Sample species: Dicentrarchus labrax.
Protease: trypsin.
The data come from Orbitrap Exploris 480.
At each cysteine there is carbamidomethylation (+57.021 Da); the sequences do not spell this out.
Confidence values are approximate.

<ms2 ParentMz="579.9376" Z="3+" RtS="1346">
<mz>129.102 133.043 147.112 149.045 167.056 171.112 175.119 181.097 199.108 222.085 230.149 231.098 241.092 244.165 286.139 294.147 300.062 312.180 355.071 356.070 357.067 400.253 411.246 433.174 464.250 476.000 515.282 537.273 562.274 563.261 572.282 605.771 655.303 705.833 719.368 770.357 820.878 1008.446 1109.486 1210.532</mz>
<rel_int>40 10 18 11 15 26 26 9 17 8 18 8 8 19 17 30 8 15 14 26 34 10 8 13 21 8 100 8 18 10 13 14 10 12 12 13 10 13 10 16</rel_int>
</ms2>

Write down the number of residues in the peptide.
Length: 15 residues.

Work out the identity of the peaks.
m/z 133.043: imm. C(cam)
m/z 171.112: a2
m/z 175.119: y1
m/z 181.097: b2-18
m/z 199.108: b2
m/z 312.180: y2
m/z 411.246: y3
m/z 605.771: y10^2+
m/z 655.303: y11^2+
m/z 705.833: y12^2+
m/z 719.368: y6
m/z 770.357: y13^2+
m/z 820.878: y14^2+
m/z 1008.446: y8
m/z 1109.486: y9
m/z 1210.532: y10

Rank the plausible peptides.
PTETVTTCEGNHVHR (99%)

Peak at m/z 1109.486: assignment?
Peak m/z 1109.486 -> y9: the last 9 residues (TCEGNHVHR), charge 1+.

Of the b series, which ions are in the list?
b2.